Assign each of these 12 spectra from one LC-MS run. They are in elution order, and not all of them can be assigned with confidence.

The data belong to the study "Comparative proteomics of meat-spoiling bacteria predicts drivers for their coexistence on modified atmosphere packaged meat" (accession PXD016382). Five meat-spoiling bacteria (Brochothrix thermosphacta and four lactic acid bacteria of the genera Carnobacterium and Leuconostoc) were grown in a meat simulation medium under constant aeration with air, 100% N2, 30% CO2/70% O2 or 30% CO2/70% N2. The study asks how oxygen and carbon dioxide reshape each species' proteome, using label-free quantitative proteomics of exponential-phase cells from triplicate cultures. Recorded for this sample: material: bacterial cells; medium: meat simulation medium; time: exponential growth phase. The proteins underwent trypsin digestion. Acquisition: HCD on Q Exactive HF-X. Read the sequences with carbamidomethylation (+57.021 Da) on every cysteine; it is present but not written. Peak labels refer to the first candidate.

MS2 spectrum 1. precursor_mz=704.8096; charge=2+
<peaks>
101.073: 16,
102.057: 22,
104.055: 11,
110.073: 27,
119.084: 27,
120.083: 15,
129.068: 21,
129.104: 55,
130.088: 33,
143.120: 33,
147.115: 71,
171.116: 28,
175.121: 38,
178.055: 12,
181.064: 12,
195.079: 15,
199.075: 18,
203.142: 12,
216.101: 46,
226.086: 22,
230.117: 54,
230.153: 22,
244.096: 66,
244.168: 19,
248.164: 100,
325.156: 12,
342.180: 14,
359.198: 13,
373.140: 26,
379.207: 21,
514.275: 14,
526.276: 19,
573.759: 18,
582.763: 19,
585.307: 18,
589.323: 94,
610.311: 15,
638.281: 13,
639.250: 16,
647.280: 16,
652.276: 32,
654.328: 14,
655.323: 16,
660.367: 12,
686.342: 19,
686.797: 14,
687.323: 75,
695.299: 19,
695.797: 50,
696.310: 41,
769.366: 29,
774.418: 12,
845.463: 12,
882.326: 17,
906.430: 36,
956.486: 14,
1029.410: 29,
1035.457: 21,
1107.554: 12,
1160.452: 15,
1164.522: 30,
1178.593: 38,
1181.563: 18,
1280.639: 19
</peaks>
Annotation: y1 (147.115), y2 (248.164), y3 (379.207), y4 (526.276), y5 (655.323), y6 (769.366), y7 (906.430), y8 (1035.457), y9 (1164.522), y9++ (582.763), y10++ (647.280), b2 (244.096), b3 (373.140), b5 (639.250), b7 (882.326), b8 (1029.410), b9 (1160.452), y1-H2O (129.104), y1-NH3 (130.088), y2-H2O (230.153), y9-H2O++ (573.759), y10-H2O++ (638.281), b2-H2O (226.086), a2 (216.101), parent-H2O++ (695.299), parent-NH3++ (695.797), Imm-E (102.057), Imm-M (104.055), Imm-H (110.073), Imm-F (120.083)
Putative peptide: NEEEHNEFMTK at M+1
Match confidence: very high
Theoretical neutral mass: 1406.5772 Da | Backbone bonds with an ion: 10 of 10 | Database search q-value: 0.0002 | Source protein: MarR family transcriptional regulator (CKN69_01275, A0A7Z8D1P9) | Protein's organism: Carnobacterium divergens

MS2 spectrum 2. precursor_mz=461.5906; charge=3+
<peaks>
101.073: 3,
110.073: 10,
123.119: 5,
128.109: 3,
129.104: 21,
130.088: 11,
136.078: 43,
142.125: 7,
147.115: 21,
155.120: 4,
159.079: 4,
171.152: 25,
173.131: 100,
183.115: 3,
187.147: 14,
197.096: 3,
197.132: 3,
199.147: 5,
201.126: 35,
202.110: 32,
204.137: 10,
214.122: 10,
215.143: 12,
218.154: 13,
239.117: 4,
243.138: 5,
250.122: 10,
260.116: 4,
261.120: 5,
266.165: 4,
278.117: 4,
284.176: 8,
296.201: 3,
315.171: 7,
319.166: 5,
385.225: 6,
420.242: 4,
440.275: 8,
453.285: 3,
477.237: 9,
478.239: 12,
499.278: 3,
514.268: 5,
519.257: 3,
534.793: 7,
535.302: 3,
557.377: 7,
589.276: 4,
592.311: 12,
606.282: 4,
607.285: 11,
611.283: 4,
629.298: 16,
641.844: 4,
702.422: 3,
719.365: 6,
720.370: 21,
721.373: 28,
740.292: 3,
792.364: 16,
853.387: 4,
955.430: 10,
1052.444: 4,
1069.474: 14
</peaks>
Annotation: y1 (147.115), y2 (218.154), y6 (702.422), y7++ (420.242), y9++ (499.278), y10++ (534.793), y11++ (592.311), y12++ (641.844), b2 (199.147), y1-H2O (129.104), y1-NH3 (130.088), y2-NH3 (201.126), a2 (171.152), Imm-H (110.073)
Putative peptide: VVDAGTHEELLAK at M+1
Match confidence: very high
Theoretical neutral mass: 1380.7249 Da | Backbone bonds with an ion: 8 of 12 | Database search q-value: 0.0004 | Source protein: Thiol reductant ABC exporter subunit CydD (cydD, A0AAW8R6M4) | Protein's organism: Carnobacterium divergens

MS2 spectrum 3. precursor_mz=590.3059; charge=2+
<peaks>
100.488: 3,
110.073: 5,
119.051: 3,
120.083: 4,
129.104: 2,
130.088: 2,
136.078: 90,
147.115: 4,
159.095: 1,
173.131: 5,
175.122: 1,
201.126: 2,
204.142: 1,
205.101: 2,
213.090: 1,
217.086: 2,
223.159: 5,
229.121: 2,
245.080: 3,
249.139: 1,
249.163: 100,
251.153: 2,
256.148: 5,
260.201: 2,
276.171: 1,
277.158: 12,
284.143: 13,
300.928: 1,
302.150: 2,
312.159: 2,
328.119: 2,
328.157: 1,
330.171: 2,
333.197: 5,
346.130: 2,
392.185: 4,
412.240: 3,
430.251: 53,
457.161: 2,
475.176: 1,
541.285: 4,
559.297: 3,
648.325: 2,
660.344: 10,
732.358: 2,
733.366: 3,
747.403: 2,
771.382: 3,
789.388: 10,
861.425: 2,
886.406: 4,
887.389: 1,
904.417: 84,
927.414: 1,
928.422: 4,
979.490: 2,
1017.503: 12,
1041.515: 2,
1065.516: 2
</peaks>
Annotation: y1 (147.115), y2 (260.201), y6 (648.325), y7 (747.403), y9 (979.490), b2 (201.126), y1-H2O (129.104), y1-NH3 (130.088), a2 (173.131)
Putative peptide: SITMVN(deam)DTGIK
Match confidence: very low

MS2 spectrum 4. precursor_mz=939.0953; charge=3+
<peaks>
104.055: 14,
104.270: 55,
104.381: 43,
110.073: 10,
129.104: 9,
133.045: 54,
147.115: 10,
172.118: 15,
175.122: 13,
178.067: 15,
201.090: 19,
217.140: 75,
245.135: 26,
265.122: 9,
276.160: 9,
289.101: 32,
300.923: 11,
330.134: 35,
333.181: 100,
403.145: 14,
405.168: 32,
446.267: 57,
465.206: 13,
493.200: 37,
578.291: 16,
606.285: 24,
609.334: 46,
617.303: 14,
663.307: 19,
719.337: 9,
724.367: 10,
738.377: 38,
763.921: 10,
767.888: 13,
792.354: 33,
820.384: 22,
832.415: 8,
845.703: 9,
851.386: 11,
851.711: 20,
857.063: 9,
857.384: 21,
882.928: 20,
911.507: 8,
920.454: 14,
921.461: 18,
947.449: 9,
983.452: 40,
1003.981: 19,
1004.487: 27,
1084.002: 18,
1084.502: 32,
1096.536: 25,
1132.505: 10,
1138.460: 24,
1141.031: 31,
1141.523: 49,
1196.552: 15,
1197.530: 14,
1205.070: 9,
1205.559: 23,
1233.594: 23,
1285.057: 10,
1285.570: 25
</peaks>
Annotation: y1 (175.122), y6 (719.337), y7 (820.384), y8 (983.452), y9 (1096.536), y10 (1233.594), y10++ (617.303), y12++ (724.367), y13++ (767.888), y14++ (832.415), y15++ (882.928), y17++ (1003.981), y18++ (1084.002), y19++ (1141.031), y21++ (1285.057), b2 (245.135), b3 (405.168), y19-NH3++ (1132.505), y20-NH3++ (1196.552), a2 (217.140), internal-CQN (403.145), Imm-M (104.055), Imm-H (110.073), Imm-C(cam) (133.045), y17++ isotope (1004.487), y18++ isotope (1084.502), y19++ isotope (1141.523), y21++ isotope (1285.570)
Putative peptide: MLCQNCNQTESTIHLYTNMNGQR at M+2
Match confidence: high
Could also be: MLCQN(deam)CNQTESTIHLYTNMNGQR at M+1 (very low)
Deamidation and a 13C precursor both add about 1 Da.
Theoretical neutral mass: 2812.2149 Da | Backbone bonds with an ion: 15 of 22 | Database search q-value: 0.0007

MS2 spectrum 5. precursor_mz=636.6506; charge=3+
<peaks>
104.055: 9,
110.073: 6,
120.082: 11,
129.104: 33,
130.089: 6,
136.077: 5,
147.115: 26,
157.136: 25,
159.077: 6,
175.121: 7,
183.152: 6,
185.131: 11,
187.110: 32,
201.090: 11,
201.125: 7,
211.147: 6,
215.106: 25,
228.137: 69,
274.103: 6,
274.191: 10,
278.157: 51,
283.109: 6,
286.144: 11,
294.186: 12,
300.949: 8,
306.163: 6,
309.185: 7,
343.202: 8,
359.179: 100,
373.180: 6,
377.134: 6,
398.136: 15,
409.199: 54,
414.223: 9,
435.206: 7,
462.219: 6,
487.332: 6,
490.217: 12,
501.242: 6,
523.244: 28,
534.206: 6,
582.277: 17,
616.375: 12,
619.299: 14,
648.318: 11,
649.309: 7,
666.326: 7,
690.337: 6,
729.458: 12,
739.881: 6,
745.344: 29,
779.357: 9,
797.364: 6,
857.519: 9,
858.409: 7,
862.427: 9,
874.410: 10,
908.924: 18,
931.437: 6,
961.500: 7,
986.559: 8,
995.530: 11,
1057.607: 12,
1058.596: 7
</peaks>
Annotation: nothing assigned
Putative peptide: not identified

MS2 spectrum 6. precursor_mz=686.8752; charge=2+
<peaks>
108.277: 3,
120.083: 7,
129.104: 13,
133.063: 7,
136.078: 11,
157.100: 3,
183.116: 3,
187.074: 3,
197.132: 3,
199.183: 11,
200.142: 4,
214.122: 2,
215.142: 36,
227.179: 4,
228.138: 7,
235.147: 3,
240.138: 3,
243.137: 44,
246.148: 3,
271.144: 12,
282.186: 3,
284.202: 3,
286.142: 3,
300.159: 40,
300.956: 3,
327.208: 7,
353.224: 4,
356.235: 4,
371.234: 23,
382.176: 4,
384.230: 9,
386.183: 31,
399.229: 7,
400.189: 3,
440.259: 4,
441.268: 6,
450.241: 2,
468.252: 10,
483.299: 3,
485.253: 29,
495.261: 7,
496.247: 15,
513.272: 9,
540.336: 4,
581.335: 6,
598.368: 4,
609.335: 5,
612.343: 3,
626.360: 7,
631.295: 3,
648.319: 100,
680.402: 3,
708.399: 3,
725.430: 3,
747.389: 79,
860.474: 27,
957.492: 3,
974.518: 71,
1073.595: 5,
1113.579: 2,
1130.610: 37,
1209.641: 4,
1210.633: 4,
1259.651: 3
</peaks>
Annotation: y4 (386.183), y5 (485.253), y6 (648.319), y7 (747.389), y8 (860.474), y9 (974.518), y10 (1073.595), y11 (1130.610), y12 (1259.651), b2 (243.137), b3 (300.159), b4 (399.229), b5 (513.272), b6 (626.360), b7 (725.430), y6-NH3 (631.295), y9-NH3 (957.492), y11-NH3 (1113.579), b5-H2O (495.261), b5-NH3 (496.247), b6-NH3 (609.335), b7-NH3 (708.399), a2 (215.142), a4 (371.234), a6 (598.368), internal-GV-CO (129.104), internal-GV (157.100), internal-EG (187.074), internal-NL-CO (200.142), internal-VN (214.122), internal-NL (228.138), internal-GVN (271.144), internal-EGV (286.142), internal-VNL (327.208), internal-GVNL (384.230), internal-EGVN (400.189), Imm-Y (136.078)
Putative peptide: LEGVNLVYVGD(-h2o)GR
Match confidence: high
Theoretical neutral mass: 1371.7147 Da | Error: +15.4 ppm | Backbone bonds with an ion: 9 of 12 | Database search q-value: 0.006 | Source protein: Ornithine carbamoyltransferase (argF, A0AAW8R9Z6) | Protein's organism: Carnobacterium divergens

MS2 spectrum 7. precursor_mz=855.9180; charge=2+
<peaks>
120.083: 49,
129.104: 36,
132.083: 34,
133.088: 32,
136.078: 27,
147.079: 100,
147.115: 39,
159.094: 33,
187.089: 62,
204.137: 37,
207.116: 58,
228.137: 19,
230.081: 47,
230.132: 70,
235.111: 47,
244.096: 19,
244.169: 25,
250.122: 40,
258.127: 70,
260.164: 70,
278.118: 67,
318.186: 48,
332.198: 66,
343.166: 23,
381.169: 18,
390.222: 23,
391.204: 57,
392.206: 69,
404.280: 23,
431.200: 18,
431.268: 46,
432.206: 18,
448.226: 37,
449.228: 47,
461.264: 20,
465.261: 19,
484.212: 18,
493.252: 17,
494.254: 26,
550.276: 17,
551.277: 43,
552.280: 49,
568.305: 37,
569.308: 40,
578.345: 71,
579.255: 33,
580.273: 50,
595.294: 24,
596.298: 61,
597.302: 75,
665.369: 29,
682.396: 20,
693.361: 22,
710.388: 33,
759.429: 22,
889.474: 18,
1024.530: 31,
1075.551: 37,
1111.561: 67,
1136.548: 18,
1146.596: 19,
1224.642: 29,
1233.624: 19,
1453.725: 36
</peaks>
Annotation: y1 (147.115), y3 (332.198), y4 (431.268), y5 (578.345), y9 (1024.530), y10 (1111.561), y11 (1224.642), y13 (1453.725), b2 (258.127), y1-H2O (129.104), a2 (230.132), internal-N(deam)NL (343.166), internal-MIF (392.206), Imm-F (120.083), Imm-W (159.094)
Putative peptide: AWN(deam)NLSSDMIFVGQK
Match confidence: low
Could also be: AWNN(deam)LSSDMIFVGQK (very low)
Too few site-determining ions to place the modification firmly.

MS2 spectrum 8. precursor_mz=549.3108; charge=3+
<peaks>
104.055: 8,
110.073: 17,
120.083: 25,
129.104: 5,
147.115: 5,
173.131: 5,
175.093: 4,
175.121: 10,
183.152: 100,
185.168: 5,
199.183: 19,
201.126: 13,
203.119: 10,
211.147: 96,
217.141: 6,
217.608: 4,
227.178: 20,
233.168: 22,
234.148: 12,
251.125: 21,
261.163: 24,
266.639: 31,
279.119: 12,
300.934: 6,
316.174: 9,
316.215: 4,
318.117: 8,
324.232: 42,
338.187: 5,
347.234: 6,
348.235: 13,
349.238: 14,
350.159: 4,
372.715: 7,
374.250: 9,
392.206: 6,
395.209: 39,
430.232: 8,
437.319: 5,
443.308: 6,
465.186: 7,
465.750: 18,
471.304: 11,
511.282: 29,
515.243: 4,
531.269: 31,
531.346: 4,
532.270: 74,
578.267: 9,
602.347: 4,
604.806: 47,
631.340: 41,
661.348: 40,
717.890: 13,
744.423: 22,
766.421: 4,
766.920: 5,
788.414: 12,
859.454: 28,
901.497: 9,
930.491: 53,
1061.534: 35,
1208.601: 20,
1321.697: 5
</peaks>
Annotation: y1 (175.121), y2 (338.187), y3 (395.209), y4 (532.270), y4++ (266.639), y5 (631.340), y5++ (316.174), y6 (744.423), y6++ (372.715), y7 (859.454), y7++ (430.232), y8 (930.491), y8++ (465.750), y9 (1061.534), y9++ (531.269), y10 (1208.601), y10++ (604.806), y11 (1321.697), y11++ (661.348), y12++ (717.890), y13++ (766.421), y13+++ (511.282), b2 (211.147), b3 (324.232), b4 (437.319), b8 (901.497), y4-NH3 (515.243), a2 (183.152), internal-LL-CO (199.183), internal-LL (227.178), internal-LF-CO (233.168), internal-FM-CO (251.125), internal-LF (261.163), internal-FM (279.119), internal-MAD (318.117), internal-FMA (350.159), internal-LLF (374.250), internal-LFM (392.206), internal-FMAD (465.186), internal-PLLF (471.304), internal-PLLFM (602.347), Imm-M (104.055), Imm-H (110.073), Imm-F (120.083), y13++ isotope (766.920)
Putative peptide: IPLLFMADIVHGYR at M+1
Match confidence: very high
Theoretical neutral mass: 1643.8858 Da | Backbone bonds with an ion: 13 of 13 | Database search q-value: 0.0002

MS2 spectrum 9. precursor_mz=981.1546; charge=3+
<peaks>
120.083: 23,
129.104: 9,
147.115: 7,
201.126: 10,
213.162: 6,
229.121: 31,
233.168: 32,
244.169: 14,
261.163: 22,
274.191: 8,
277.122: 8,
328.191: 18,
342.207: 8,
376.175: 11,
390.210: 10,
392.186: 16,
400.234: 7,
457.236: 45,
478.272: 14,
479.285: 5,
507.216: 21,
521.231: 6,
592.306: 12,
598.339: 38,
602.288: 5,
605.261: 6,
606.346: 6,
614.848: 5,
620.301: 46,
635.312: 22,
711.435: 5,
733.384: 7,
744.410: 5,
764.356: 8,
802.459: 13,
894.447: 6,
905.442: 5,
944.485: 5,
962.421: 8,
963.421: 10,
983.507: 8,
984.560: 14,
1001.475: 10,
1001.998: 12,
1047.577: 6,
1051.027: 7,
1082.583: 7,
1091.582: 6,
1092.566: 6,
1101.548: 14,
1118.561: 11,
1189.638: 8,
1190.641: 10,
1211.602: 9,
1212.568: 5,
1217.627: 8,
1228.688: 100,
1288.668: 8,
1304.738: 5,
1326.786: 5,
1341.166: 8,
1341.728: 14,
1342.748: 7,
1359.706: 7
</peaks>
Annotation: y1 (147.115), y2 (244.169), y15++ (894.447), y18++ (1051.027), y19++ (1101.548), y21++ (1211.602), b2 (261.163), b3 (390.210), y1-H2O (129.104), y3-NH3 (328.191), a2 (233.168), Imm-F (120.083)
Putative peptide: IFEEGYTVDVINCTIDHELSLM(ox)TPK at M+1
Match confidence: high
Theoretical neutral mass: 2939.3933 Da | Backbone bonds with an ion: 8 of 24 | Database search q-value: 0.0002

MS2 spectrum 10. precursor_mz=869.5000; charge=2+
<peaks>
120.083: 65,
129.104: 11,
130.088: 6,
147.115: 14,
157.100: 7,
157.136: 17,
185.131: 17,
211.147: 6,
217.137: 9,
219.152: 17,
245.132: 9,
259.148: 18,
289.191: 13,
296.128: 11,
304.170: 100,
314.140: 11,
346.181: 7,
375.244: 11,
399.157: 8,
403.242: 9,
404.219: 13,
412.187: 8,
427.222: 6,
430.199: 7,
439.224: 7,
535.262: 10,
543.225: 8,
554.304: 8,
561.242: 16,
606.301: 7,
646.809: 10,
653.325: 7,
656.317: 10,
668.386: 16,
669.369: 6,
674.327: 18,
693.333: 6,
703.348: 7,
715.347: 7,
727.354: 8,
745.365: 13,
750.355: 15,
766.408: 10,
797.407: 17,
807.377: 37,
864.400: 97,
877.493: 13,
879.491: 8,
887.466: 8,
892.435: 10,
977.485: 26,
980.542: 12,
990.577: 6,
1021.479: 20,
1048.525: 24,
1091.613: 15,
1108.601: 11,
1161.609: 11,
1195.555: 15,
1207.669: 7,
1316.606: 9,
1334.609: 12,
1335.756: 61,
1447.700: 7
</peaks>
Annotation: y1 (147.115), y8 (877.493), y9 (990.577), y12 (1335.756), y12++ (668.386), b2 (157.100), b3 (304.170), b4 (403.242), y1-NH3 (130.088), a2 (129.104), a4 (375.244), internal-PFT (346.181), Imm-F (120.083)
Putative peptide: GVFVPFTLSQTGMIIK
Match confidence: high
Theoretical neutral mass: 1736.9535 Da | Error: +18.4 ppm | Backbone bonds with an ion: 6 of 15 | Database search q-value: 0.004

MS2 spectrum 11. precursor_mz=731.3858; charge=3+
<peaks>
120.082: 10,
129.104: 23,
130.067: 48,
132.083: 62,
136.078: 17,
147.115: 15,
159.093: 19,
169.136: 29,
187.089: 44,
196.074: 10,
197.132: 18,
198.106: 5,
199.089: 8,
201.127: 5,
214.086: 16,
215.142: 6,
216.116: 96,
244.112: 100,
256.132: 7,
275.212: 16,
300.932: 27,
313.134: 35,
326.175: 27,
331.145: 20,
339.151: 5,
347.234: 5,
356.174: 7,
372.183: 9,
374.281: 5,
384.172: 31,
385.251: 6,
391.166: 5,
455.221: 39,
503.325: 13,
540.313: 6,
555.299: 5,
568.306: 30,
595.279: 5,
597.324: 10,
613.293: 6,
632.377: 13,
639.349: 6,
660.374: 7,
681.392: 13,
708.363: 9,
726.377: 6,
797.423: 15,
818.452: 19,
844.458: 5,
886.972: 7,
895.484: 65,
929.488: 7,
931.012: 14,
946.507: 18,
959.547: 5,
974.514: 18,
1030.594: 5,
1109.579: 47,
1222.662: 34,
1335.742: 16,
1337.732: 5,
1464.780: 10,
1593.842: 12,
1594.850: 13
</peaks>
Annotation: y1 (147.115), y2 (275.212), y3 (374.281), y4 (503.325), y6 (818.452), y7 (946.507), y8 (1109.579), y9 (1222.662), y10 (1335.742), y11 (1464.780), y12 (1593.842), y12++ (797.423), y14++ (895.484), y15++ (931.012), y16++ (974.514), b2 (244.112), b3 (331.145), y1-H2O (129.104), y7-NH3 (929.488), y14-NH3++ (886.972), b3-H2O (313.134), b4-H2O (384.172), a2 (216.116), internal-PV-CO (169.136), internal-PV (197.132), internal-SAP (256.132), internal-PVE (326.175), internal-EEI (372.183), internal-PVEE (455.221), internal-PVEEI (568.306), internal-PVEEII (681.392), Imm-Y (136.078), Imm-W (159.093), y12 isotope (1594.850)
Putative peptide: GWSAPVEEIIYQWEEVKK at M+1
Match confidence: very high
Theoretical neutral mass: 2190.0997 Da | Backbone bonds with an ion: 14 of 17 | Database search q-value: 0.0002

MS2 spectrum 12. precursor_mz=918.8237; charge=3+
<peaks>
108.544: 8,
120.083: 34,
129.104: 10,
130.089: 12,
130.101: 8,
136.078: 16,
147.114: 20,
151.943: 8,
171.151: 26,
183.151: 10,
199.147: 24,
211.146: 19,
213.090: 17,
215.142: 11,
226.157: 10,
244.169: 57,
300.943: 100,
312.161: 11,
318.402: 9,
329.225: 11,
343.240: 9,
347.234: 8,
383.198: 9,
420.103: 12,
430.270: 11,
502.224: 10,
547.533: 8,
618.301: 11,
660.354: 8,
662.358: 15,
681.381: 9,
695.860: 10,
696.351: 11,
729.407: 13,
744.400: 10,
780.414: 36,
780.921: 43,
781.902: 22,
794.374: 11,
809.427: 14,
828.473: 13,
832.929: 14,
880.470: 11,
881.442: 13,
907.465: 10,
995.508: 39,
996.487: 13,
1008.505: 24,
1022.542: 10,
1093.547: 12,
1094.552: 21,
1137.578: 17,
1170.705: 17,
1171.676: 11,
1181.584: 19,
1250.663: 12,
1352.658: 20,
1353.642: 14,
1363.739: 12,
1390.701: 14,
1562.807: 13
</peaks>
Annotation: y1 (147.114), y2 (244.169), y3 (343.240), y4 (430.270), y9 (1022.542), y10 (1137.578), y11 (1250.663), y12 (1363.739), b7 (794.374), b8 (907.465), b9 (1008.505), b13 (1390.701), y1-H2O (129.104), y1-NH3 (130.089), y2-H2O (226.157), internal-PDV (312.161), internal-PDVA (383.198), Imm-F (120.083), Imm-Y (136.078)
Putative peptide: YPLADYALTPDVAIIDSQFVMSVPK at M+1
Match confidence: high
Theoretical neutral mass: 2752.4034 Da | Backbone bonds with an ion: 11 of 24 | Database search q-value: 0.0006